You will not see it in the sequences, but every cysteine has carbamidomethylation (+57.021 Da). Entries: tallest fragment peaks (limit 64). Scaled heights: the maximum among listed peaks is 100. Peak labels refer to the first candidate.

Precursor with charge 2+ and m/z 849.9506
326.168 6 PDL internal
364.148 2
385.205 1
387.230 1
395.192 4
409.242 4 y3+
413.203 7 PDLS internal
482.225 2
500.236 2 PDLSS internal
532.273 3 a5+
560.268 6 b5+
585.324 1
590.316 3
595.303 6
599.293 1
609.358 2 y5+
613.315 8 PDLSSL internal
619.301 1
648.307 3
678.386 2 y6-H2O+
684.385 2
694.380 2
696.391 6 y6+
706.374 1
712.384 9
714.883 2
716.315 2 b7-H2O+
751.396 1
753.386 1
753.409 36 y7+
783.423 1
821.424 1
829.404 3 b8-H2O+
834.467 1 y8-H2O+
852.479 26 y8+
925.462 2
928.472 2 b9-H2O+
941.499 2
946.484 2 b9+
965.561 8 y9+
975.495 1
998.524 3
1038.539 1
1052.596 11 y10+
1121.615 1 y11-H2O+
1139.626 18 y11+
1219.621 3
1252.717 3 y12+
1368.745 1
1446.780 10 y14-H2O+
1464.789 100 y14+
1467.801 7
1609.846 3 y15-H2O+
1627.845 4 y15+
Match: AYPDLSSLVGSSIYVK (confidence 99%)
Calculated mass: 1697.8876 Da; Explained intensity: 81%; Cleavages seen: 11 of 15; Precursor neutral mass: 1697.887 Da; Stretches of unproven order: P3-D4, S12-I13, Y14-K16

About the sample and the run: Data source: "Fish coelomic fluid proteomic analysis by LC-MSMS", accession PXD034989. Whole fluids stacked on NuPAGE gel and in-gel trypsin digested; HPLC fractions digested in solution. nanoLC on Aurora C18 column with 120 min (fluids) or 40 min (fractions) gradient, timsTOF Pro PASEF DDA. Enzyme: trypsin. Analysis was carried out on timsTOF Pro.